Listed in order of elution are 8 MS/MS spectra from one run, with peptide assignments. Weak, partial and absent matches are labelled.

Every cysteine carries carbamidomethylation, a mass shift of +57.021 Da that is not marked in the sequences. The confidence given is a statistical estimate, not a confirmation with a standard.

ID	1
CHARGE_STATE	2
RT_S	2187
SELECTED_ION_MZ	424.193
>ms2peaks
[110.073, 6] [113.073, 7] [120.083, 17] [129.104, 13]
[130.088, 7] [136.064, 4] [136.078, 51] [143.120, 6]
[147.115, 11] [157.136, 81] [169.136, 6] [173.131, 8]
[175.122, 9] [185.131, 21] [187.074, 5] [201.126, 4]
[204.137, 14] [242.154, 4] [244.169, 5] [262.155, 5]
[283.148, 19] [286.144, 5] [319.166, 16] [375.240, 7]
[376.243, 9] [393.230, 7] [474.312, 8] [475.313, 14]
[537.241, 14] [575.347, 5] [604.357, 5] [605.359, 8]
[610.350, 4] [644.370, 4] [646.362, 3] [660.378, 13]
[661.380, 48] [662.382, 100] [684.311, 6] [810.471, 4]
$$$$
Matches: {"YFSMN(deam)GK": "95%"}
Calculated monoisotopic mass: 846.3582 Da | Intensity explained: 29% | Bonds covered: 5 of 6
Fragment annotation:
147.115: y1
204.137: y2
319.166: y3
537.241: y5
684.311: y6
129.104: y1-18
130.088: y1-17
283.148: a2
120.083: Imm-F
136.078: Imm-Y

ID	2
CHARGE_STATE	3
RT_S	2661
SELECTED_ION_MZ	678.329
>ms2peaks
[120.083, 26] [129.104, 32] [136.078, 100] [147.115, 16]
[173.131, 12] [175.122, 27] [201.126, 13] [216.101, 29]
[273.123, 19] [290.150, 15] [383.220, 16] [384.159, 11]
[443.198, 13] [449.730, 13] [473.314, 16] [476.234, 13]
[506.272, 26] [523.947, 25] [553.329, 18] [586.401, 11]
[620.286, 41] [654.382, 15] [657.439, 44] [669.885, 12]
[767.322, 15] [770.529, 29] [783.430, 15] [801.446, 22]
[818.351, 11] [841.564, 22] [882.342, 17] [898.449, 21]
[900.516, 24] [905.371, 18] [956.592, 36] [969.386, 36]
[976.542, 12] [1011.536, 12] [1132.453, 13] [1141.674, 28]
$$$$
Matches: {"LSKLETEVYSDM(ox)GSWDR via the M+1 peak": "99%"}
Calculated monoisotopic mass: 2030.9255 Da | Intensity explained: 42% | Bonds covered: 9 of 16
Fragment annotation:
175.122: y1
290.150: y2
476.234: y3
620.286: y5
767.322: y6
969.386: y8
1132.453: y9
201.126: b2
801.446: b7
900.516: b8
273.123: y2-17
818.351: y7-64
783.430: b7-18
173.131: a2
136.078: Imm-Y

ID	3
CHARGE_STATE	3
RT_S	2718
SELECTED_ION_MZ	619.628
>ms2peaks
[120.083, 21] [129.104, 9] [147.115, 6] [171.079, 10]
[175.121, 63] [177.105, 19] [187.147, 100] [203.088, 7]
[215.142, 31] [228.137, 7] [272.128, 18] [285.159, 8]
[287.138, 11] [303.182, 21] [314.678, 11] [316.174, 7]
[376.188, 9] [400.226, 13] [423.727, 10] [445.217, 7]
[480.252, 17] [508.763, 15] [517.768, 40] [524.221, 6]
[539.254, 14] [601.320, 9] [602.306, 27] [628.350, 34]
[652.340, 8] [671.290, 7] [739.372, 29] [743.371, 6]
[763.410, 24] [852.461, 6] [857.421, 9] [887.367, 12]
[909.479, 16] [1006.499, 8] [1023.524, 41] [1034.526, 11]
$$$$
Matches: {"EHAN(deam)AFSELNDPIDQR": "85%"}
Calculated monoisotopic mass: 1855.8337 Da | Intensity explained: 26% | Bonds covered: 8 of 15
Fragment annotation:
175.121: y1
303.182: y2
628.350: y5
314.678: y5(2+)
743.371: y6
857.421: y7
524.221: b5
671.290: b6
887.367: b8
120.083: Imm-F

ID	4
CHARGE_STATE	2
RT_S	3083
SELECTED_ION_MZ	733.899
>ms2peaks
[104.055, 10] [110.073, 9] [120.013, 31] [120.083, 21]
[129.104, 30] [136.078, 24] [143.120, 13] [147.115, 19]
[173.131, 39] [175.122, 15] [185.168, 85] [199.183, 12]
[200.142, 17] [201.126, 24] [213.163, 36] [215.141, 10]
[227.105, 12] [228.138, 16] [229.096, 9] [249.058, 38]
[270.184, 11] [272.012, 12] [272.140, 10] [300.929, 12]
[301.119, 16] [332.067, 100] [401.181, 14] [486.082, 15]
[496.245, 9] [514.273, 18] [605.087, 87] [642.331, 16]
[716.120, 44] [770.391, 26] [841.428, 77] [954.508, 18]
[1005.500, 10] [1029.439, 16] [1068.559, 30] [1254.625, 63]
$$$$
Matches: {"LVGENIAQQLEN(-nh3)R": "75%"}
Fragment annotation:
175.122: y1
272.140: y2
401.181: y3
514.273: y4
642.331: y5
770.391: y6
841.428: y7
954.508: y8
1068.559: y9
1254.625: y11
213.163: b2
270.184: b3
496.245: b5-17
185.168: a2
301.119: int. GEN

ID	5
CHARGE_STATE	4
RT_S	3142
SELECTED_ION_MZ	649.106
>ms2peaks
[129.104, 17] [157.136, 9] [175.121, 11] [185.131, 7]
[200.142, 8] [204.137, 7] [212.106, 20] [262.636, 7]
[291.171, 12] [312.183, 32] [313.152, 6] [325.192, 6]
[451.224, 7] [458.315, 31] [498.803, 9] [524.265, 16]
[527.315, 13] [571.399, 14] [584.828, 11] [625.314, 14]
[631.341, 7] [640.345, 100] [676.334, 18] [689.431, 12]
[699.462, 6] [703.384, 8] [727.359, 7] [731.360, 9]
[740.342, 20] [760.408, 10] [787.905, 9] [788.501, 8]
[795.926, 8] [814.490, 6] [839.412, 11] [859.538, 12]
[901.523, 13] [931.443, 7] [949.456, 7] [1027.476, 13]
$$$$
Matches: {"AKVETNAIHNVLDNATSDQLGLIR via the M+1 peak": "85%"}
Calculated monoisotopic mass: 2591.3667 Da | Intensity explained: 21% | Bonds covered: 10 of 23
Fragment annotation:
175.121: y1
458.315: y4
571.399: y5
699.462: y6
814.490: y7
901.523: y8
200.142: b2
703.384: b13(2+)
760.408: b14(2+)
795.926: b15(2+)

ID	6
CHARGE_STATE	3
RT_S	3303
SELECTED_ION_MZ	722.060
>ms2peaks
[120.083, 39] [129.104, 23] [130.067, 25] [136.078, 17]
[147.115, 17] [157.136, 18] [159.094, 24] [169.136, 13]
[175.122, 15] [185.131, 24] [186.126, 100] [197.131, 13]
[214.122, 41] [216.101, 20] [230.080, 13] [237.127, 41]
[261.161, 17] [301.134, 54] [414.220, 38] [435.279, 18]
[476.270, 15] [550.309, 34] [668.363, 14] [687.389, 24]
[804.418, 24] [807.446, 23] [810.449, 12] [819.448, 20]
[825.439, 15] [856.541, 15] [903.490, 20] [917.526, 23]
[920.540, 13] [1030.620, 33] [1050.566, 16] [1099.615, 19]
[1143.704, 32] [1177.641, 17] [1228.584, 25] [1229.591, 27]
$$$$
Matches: none found

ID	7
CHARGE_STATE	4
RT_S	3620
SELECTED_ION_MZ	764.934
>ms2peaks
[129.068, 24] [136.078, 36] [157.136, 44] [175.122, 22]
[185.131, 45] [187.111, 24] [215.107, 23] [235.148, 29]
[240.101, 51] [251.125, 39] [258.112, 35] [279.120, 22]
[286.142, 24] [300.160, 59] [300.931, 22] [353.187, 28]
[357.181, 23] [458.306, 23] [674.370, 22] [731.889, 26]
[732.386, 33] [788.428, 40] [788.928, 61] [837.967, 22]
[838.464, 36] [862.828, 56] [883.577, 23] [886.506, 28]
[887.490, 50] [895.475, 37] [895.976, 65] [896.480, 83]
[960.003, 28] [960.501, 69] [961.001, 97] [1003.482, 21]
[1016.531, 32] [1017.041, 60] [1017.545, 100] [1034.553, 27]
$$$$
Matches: not identified

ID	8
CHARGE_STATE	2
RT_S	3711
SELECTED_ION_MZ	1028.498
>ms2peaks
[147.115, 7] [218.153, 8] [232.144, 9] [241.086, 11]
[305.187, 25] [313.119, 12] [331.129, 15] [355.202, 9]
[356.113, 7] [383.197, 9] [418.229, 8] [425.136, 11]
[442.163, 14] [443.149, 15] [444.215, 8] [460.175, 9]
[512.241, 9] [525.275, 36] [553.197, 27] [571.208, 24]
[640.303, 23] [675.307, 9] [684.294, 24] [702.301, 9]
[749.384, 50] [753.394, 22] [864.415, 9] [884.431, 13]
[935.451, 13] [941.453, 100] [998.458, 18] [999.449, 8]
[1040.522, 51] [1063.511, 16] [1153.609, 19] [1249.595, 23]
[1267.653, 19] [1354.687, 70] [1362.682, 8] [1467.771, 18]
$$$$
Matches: {"EENSQ(deam)ISNLVGMLDGYSAK": "60%", "EEN(deam)SQISNLVGMLDGYSAK": "40%"}
Localization is not certain.
Fragment annotation under the best match:
147.115: y1
218.153: y2
305.187: y3
525.275: y5
640.303: y6
753.394: y7
884.431: y8
941.453: y9
1040.522: y10
1153.609: y11
1267.653: y12
1354.687: y13
1467.771: y14
460.175: b4
702.301: b6
241.086: b2-18
356.113: b3-17
442.163: b4-18
443.149: b4-17
571.208: b5-18
684.294: b6-18
998.458: b9-18
999.449: b9-17
313.119: int. ENS-18
331.129: int. ENS
444.215: int. NSQ(deam)I

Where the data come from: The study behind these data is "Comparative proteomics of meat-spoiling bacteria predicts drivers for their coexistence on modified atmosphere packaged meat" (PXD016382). Conditions of this sample: material: bacterial cells; medium: meat simulation medium; time: exponential growth phase. Protein digestion was performed with trypsin. Instrument: Q Exactive HF-X; fragmentation: HCD.